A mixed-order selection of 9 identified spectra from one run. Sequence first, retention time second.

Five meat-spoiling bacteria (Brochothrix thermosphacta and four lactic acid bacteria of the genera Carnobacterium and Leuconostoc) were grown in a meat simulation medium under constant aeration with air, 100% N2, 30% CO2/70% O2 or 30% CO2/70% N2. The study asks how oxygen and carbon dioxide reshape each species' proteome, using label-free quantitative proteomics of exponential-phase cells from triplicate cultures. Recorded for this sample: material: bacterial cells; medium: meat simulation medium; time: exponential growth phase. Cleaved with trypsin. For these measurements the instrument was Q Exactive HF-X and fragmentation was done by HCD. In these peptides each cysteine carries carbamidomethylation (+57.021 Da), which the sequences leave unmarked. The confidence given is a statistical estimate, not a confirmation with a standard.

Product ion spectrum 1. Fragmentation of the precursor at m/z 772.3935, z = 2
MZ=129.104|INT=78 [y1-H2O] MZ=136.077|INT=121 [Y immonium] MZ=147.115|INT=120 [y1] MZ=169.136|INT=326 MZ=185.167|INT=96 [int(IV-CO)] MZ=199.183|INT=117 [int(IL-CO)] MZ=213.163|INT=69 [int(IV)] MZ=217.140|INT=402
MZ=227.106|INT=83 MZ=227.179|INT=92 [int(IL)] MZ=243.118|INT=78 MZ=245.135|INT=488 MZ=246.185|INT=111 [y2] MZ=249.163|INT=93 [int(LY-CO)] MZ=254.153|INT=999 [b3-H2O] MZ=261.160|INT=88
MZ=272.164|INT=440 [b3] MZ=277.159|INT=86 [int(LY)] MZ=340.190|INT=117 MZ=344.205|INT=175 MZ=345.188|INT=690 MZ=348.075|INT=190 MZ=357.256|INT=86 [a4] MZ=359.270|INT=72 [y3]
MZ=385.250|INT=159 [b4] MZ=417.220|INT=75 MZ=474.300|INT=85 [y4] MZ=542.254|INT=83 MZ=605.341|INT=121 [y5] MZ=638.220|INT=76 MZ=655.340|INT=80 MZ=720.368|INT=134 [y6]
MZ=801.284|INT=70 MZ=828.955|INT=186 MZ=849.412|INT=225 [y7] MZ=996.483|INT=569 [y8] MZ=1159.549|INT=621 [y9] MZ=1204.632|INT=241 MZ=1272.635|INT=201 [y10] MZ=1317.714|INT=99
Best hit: GTILYFEDMDIVK [90%]
Recorded at 59.0 min

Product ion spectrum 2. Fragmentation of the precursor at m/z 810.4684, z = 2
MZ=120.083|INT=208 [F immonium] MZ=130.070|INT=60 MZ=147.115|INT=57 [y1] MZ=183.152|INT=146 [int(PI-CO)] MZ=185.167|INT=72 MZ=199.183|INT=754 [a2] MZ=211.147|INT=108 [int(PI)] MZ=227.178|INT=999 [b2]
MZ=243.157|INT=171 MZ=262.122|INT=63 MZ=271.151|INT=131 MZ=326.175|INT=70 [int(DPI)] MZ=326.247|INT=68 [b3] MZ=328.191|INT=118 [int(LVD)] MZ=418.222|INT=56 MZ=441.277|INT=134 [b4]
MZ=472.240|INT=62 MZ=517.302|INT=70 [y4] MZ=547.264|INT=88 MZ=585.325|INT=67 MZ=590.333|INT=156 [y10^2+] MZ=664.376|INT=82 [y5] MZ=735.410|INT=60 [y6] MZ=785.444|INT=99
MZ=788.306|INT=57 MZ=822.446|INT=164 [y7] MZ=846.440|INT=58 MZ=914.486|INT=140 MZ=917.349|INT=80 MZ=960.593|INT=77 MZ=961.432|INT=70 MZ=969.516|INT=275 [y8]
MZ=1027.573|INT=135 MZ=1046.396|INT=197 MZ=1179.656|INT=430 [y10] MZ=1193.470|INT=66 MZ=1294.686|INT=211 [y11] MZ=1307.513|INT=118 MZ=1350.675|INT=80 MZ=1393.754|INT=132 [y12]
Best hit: ILVDPIFSAFQLEK [95%]
Recorded at 65.5 min

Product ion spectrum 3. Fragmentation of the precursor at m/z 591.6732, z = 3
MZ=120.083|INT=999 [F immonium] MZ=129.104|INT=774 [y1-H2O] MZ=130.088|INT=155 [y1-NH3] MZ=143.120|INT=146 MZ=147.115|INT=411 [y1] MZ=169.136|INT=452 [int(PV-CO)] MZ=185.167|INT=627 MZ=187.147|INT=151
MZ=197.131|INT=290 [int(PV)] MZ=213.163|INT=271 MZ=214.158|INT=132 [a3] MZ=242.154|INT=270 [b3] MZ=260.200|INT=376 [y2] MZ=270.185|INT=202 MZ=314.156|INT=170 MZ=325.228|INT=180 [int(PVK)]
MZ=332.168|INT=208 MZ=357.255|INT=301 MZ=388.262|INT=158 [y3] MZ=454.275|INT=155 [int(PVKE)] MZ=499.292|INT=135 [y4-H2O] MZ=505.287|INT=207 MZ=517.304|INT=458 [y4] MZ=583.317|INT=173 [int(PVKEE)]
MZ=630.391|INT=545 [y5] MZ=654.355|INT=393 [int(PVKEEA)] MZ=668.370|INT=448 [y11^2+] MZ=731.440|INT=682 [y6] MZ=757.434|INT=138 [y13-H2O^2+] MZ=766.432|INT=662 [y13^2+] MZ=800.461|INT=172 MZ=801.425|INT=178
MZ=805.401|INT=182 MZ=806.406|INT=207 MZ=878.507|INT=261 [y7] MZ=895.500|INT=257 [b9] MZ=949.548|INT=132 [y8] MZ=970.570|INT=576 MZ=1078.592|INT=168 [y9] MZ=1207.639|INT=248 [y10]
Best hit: AGIPVKEEAFTLEQLK [99%]
Further peaks fit a co-eluting peptide: IVGLQTDVPLK, charge 2, m/z 591.87; its peaks: 213.163 [b2]; 270.185 [b3]; 357.255 [y3]; 800.461 [y7]; 970.570 [y9]
Recorded at 50.1 min

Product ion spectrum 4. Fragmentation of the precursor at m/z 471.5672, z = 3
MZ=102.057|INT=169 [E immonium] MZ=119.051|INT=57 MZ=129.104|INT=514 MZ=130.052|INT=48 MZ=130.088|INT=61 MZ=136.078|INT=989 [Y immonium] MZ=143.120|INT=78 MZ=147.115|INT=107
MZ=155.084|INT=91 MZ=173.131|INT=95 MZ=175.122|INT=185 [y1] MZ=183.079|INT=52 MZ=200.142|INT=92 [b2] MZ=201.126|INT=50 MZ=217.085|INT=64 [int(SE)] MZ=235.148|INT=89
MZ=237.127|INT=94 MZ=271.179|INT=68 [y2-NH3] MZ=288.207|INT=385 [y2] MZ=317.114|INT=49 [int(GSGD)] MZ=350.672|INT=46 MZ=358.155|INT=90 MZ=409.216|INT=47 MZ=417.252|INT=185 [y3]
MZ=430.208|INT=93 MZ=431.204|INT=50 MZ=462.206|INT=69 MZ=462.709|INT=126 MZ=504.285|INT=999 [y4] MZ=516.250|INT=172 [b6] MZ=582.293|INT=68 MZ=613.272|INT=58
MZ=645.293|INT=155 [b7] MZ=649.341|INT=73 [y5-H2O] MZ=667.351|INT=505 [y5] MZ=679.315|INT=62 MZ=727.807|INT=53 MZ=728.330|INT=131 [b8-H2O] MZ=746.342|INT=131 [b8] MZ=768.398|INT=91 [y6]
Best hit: AKGSGDETYSELR [98%]
Recorded at 29.3 min

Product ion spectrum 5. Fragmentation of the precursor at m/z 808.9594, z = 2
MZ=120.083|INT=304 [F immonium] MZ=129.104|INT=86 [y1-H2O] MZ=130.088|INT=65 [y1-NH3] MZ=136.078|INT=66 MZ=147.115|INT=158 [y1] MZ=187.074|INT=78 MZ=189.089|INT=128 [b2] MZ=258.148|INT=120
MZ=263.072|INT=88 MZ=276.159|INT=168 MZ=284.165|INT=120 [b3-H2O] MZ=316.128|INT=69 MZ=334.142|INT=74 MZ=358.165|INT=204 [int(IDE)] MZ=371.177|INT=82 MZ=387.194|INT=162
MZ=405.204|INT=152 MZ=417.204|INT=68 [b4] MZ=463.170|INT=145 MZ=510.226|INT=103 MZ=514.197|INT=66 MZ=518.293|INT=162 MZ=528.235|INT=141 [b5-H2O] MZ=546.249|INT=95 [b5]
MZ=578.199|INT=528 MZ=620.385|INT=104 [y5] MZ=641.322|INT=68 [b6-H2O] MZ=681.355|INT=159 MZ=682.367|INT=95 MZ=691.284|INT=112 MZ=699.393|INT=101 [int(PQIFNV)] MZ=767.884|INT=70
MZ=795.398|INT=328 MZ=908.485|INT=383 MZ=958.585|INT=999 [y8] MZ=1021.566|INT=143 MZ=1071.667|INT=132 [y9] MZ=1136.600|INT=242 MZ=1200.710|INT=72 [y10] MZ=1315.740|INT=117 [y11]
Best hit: TSIDELPQIFNVLK [99%]
Further peaks fit a co-eluting peptide: EGFM(ox)DLLNYLEEK, charge 2, m/z 808.89; its peaks: 187.074 [b2]; 276.159 [y2]; 334.142 [b3]; 405.204 [y3]; 518.293 [y4]; 681.355 [y5]; 795.398 [y6]; 908.485 [y7]; 1021.566 [y8]; 1136.600 [y9]
Recorded at 65.3 min

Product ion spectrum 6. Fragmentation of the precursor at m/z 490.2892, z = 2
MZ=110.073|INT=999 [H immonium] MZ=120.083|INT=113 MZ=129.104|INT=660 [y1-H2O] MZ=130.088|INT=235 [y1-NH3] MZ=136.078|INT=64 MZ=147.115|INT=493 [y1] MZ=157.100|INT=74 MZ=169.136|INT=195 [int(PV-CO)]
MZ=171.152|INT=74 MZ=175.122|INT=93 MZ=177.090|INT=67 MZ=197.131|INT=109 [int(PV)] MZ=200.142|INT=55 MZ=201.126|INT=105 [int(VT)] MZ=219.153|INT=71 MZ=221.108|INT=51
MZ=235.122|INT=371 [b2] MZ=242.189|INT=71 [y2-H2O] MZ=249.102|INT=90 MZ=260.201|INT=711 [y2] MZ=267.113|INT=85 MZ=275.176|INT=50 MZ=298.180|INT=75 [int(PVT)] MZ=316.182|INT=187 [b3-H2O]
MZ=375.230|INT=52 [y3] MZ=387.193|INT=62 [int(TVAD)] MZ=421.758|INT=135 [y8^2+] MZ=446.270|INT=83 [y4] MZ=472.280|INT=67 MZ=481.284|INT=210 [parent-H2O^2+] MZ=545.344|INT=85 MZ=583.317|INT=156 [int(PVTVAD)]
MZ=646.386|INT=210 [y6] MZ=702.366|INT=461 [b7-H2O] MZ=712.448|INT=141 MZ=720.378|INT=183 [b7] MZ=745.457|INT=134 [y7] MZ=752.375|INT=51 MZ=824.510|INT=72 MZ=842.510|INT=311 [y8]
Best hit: HPVTVADLK [99%]
Recorded at 32.2 min

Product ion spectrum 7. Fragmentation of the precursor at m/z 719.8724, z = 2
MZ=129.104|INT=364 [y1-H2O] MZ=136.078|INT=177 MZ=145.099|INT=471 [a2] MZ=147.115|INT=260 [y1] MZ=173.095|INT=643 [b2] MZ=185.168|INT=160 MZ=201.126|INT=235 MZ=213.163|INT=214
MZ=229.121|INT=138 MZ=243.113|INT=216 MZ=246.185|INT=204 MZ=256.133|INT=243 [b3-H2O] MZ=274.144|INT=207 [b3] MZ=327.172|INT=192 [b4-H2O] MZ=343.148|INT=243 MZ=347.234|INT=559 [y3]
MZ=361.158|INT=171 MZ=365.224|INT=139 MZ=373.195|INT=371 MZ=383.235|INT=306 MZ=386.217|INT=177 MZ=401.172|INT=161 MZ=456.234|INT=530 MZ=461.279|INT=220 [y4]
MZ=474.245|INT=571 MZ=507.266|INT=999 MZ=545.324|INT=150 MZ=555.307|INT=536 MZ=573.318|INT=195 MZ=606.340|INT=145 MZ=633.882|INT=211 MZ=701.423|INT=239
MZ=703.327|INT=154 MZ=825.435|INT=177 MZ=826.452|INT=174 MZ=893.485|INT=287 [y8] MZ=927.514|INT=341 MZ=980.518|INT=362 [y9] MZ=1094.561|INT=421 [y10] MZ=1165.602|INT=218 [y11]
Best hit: TATANSGDFINSLK [99%]
Recorded at 44.9 min

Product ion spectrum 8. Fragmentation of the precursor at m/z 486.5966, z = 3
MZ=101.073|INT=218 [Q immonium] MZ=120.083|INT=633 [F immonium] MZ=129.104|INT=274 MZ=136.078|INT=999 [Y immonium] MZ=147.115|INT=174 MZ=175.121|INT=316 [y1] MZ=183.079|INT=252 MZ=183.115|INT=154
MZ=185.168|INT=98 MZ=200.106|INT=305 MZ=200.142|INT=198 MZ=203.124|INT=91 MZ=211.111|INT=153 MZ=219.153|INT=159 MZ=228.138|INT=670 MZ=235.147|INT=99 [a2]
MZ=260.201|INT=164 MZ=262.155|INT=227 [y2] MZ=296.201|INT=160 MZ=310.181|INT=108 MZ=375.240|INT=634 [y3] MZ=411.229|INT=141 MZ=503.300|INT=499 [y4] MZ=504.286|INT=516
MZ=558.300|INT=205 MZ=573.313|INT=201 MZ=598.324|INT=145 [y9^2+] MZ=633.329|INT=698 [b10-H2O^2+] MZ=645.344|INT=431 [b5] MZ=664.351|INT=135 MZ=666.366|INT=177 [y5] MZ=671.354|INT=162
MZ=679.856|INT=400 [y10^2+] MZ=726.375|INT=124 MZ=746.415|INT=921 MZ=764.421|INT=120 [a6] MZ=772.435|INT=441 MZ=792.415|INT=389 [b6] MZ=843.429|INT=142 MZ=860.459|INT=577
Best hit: VYRPEFYQISR [99%]
Recorded at 40.9 min

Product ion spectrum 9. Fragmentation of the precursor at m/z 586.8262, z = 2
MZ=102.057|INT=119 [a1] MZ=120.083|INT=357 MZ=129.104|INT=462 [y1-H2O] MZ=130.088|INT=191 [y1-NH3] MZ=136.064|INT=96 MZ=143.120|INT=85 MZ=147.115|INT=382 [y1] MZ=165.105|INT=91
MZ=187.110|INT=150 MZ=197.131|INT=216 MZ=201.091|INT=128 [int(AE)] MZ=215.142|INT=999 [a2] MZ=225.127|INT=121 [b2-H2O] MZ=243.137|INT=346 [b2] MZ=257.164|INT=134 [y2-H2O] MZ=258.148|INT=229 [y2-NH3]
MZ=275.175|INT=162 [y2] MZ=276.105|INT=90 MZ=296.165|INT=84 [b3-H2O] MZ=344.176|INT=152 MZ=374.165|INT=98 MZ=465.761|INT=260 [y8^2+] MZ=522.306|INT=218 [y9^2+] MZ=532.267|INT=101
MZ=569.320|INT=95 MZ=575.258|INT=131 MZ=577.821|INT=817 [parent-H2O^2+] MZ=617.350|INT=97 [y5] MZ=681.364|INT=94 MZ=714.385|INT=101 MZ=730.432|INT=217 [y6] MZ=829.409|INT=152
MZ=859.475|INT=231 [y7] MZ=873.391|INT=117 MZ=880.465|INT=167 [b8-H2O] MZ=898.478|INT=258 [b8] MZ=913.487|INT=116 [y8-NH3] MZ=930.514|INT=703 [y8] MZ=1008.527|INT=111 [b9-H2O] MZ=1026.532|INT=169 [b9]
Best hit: ELAEIRGEQK [99%]
Recorded at 28.1 min